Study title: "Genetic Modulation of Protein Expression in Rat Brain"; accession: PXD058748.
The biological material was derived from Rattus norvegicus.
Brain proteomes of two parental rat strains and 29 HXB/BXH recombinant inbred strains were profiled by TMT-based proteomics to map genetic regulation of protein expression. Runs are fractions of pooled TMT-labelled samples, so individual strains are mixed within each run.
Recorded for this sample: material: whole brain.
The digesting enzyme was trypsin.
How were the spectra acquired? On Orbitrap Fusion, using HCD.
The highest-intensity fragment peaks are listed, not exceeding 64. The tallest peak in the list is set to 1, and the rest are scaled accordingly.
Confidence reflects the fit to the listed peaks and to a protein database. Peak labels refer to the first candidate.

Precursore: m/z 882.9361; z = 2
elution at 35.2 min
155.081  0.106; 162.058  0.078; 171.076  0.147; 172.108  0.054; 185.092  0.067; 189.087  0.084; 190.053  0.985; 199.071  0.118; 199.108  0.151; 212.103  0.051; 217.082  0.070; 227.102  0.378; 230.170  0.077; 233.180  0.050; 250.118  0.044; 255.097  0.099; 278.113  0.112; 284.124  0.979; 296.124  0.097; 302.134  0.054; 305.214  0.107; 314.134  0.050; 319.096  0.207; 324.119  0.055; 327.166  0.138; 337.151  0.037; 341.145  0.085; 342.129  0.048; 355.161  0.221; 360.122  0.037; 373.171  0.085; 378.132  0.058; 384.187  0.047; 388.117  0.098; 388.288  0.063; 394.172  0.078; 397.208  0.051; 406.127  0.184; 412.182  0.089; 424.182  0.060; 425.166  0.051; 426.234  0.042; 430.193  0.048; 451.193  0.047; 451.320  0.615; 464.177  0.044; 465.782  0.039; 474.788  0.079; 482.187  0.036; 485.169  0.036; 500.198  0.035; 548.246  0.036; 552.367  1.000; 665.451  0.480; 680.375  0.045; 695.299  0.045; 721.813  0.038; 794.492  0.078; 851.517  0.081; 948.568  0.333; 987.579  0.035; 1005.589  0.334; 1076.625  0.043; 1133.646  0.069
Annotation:
mz,ion
451.320,y1 +K[TMTpro]
552.367,y2 +T
665.451,y3 +I
794.492,y4 +E
851.517,y5 +G
948.568,y6 +P
1005.589,y7 +G
1076.625,y8 +A
1133.646,y9 +G
680.375,y11^2+ +PE
190.053,b1 +[Acetyl]-M[Oxidation]
319.096,b2 +E
406.127,b3 +S
987.579,y7-H2O
255.097,b2-CH4SO
342.129,b3-CH4SO
388.117,b3-H2O
485.169,b4-H2O
162.058,a1
378.132,a3
155.081,int GP
185.092,int SP
189.087,int ES-CO
199.071,int ES-H2O
199.108,int PE-CO
212.103,int GPG
217.082,int ES
227.102,int PE
284.124,int PEG
296.124,int ESP-H2O
314.134,int ESP
341.145,int GPGE
355.161,int PEGA
397.208,int PGEI
412.182,int PEGAG
305.214,intact tag
Candidates:
1. [Acetyl]-M[Oxidation]ESPEGAGPGEITK[TMTpro] | very high
Mods: acetylation on the N-terminus, oxidation on M1 and a TMTpro tag on K14
Elemental formula: C68[13C]7H122N16[15N]2O28S
Cleavages seen: 12 of 13
Measured neutral mass: 1763.858 Da